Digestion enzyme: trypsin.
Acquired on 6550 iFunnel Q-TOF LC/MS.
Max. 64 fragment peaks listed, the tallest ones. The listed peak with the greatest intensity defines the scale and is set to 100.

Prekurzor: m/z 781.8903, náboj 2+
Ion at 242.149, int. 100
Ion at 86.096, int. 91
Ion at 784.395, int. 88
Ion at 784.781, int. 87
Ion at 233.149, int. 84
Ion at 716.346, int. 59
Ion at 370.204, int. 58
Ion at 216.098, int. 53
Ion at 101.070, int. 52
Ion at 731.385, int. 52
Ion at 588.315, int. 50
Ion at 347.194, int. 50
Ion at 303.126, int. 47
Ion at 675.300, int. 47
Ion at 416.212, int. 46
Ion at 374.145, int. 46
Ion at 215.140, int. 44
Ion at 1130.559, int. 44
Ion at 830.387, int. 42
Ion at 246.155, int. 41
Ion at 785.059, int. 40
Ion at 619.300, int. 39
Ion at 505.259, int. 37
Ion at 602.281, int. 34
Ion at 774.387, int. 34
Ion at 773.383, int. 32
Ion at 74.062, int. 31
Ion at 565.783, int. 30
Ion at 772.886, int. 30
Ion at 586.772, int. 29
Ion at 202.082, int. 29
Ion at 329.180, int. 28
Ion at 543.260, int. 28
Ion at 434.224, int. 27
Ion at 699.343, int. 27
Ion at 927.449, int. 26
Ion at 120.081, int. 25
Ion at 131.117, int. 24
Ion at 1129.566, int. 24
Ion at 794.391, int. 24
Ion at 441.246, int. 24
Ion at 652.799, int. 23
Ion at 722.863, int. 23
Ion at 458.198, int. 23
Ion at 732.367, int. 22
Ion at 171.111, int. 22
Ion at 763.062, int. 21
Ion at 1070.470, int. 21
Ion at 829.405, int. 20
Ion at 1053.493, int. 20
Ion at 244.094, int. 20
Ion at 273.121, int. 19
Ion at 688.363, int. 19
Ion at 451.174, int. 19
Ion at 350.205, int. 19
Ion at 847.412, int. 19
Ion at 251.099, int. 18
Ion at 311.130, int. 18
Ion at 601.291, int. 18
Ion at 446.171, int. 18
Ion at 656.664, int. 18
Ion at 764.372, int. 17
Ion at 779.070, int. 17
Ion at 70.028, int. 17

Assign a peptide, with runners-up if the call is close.
LQQAFQDLNASNTL
Reliability: 0.99
Not ruled out: nothing close

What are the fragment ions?
86.096 = Imm-L/I; 101.070 = Imm-Q; 120.081 = Imm-F; 202.082 = SN internal; 215.140 = y2-H2O; 216.098 = NT internal; 233.149 = y2; 242.149 = b2; 244.094 = QD internal; 273.121 = NAS internal; 329.180 = y3-H2O; 347.194 = y3; 370.204 = b3; 416.212 = y4-H2O; 434.224 = y4; 441.246 = b4; 505.259 = y5; 588.315 = b5; 601.291 = y6-H2O; 602.281 = y6-NH3; 619.300 = y6; 699.343 = b6-NH3; 772.886 = p-H2O^2; 773.383 = p-NH3^2; 829.405 = y8-H2O; 830.387 = y8-NH3; 847.412 = y8; 927.449 = b8-NH3; 1129.566 = b10

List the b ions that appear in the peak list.
b2, b3, b4, b5 and b10.

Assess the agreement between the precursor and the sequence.
We calculate m/z 781.8941, so the error is -4.9 ppm.

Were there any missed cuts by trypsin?
None were missed.

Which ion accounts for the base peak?
m/z 242.149 is identified as b2, representing the first 2 residues (LQ), charge 1+.